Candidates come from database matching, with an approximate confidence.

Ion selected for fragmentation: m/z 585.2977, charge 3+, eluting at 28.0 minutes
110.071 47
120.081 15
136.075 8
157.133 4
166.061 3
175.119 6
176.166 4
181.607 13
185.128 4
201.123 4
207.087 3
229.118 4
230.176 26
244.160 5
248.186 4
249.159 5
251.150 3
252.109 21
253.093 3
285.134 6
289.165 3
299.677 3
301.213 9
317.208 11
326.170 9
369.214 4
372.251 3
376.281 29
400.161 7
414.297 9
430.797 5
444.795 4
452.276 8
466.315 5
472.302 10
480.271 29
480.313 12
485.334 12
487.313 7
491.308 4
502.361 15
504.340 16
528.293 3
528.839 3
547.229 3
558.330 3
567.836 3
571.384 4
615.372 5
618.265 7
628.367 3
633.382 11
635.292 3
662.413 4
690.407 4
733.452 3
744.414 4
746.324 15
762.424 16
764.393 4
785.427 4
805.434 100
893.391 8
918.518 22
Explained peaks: 504.34 = y2, 633.38 = y3, 762.42 = y4, 285.13 = b2, 400.16 = b3, 547.23 = b4, 618.27 = b5, 746.32 = b6, 893.39 = b7, 487.31 = y2-NH3, 244.16 = y2-NH3^2+, 615.37 = y3-H2O, 744.41 = y4-H2O, 110.07 = imm(H), 120.08 = imm(F)
ID: FHDFAQFVEEQK(+229.16)
Assignment confidence: 0.99
Mods: a TMT 6/10/11-plex tag on K12; Calculated monoisotopic mass: 1752.8674 Da; Error: +2.2 ppm; Explained intensity: 27%; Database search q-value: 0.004; Protein match: RNA polymerase-associated protein RapA (rapA, P60241); Residues: 336-347; Taxon: Escherichia coli; Observed mass: 1752.871 Da; Residues the ladder does not order: F1-H2, Q11-K12

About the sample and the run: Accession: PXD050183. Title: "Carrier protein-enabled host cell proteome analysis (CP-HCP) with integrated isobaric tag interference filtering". Sample species: Escherichia coli. Recorded for this sample: strain: DH5-alpha; material: cell lysate digest; medium: LB broth. Protease used: trypsin. Which instrument and fragmentation? Orbitrap Fusion and HCD.